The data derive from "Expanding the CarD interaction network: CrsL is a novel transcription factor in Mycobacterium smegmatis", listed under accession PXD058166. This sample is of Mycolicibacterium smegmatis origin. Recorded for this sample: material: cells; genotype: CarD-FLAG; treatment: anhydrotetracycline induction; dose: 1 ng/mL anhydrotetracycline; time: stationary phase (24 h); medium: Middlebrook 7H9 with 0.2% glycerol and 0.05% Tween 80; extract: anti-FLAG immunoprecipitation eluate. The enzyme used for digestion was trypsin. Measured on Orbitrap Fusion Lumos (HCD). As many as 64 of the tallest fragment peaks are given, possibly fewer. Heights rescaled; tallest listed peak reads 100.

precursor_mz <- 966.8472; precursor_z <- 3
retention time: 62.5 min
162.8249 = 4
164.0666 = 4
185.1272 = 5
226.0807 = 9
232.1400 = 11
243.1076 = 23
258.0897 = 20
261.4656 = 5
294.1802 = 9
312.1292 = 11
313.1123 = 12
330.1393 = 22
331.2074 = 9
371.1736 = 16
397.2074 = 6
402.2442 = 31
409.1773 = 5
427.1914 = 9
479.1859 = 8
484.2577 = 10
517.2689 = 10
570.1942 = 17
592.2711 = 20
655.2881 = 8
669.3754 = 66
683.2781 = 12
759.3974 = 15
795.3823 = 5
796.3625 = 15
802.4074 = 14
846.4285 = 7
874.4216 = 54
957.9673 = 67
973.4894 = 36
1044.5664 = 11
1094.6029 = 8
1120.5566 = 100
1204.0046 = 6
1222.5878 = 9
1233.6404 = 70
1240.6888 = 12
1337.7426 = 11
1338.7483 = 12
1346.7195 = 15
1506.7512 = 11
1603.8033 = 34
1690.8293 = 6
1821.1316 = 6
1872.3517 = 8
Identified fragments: 669.3754: y13(2+); 1240.6888: y12; 1338.7483: y13+i; 1044.5664: y10; 1337.7426: y13; 1222.5878: b12; 397.2074: b4
Interpretation: [Acetyl]-SAPVIDKPEAGDPELPPVPEGAVMVTLK, 0.60; alternatively other, 0.40
Observed mass: 2897.520 Da
Looks chimeric with: QNSPC[Carbamidomethyl]IIFVDEIDAVGR, 2+, precursor 966.98. Ions: 232.1400: y2; 243.1076: b2; 330.1393: b3; 331.2074: y3; 402.2442: y4; 427.1914: b4; 517.2689: y5; 759.3974: y7; 874.4216: y8; 973.4894: y9; 1120.5566: y10; 1233.6404: y11; 1346.7195: y12; 1506.7512: y13; 1603.8033: y14; 1690.8293: y15